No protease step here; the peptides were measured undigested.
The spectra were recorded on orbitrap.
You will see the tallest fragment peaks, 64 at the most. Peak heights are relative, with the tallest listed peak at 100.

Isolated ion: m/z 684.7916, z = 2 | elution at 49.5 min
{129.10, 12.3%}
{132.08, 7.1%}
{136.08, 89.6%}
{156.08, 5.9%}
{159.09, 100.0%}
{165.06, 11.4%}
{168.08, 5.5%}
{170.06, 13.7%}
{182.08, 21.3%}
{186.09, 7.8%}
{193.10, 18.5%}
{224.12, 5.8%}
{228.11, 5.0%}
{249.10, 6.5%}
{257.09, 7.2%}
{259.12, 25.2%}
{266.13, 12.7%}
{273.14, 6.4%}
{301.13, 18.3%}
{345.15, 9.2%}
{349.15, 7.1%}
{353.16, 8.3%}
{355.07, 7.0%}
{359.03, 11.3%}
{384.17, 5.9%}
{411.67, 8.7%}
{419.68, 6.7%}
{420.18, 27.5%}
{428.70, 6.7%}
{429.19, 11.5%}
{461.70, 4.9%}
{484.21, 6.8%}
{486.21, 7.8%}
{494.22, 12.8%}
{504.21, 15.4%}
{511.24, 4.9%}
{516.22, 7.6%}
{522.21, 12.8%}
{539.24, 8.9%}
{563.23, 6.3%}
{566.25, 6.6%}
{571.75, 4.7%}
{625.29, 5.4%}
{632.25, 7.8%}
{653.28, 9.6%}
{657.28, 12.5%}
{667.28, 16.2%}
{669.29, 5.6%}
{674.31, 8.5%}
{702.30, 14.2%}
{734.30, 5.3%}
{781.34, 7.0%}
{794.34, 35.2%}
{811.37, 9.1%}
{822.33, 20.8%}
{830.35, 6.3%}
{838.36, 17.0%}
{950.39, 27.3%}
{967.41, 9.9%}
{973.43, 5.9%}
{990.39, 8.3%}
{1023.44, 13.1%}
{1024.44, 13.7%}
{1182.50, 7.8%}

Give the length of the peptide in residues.
A total of 10 residues.

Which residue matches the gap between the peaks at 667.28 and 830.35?
The interval measures 163.07 and matches tyrosine (Y), residue mass 163.06.

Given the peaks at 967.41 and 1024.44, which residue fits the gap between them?
For a gap of 57.03, the match is glycine (G), with residue mass 57.02.

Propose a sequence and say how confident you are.
WSQHYHQGYY
Confidence in the match: 99%

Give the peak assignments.
- 136.08: imm Y
- 159.09: imm W
- 182.08: y1
- 186.09: internal-QG
- 266.13: internal-QH
- 273.14: internal-HY-CO
- 301.13: internal-HY
- 345.15: y2
- 349.15: internal-QGY
- 353.16: internal-SQH
- 384.17: b3-H2O
- 411.67: b6-NH3++
- 420.18: b6++
- 429.19: internal-QHY
- 484.21: b7++
- 486.21: internal-YHQG
- 504.21: b8-NH3++
- 511.24: a4
- 516.22: internal-SQHY
- 522.21: b4-NH3
- 539.24: b4
- 566.25: internal-QHYH
- 667.28: y5
- 674.31: a5
- 702.30: b5
- 822.33: b6-NH3
- 830.35: y6
- 950.39: b7-NH3
- 967.41: b7
- 1024.44: b8
- 1182.50: y9

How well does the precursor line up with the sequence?
The expected m/z is 684.7914, making the error +0.2 ppm.

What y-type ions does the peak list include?
y1, y2, y5, y6 and y9.

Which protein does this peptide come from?
Heterogeneous nuclear ribonucleoprotein U (HNRNPU, Q00839), residues 816 to 825.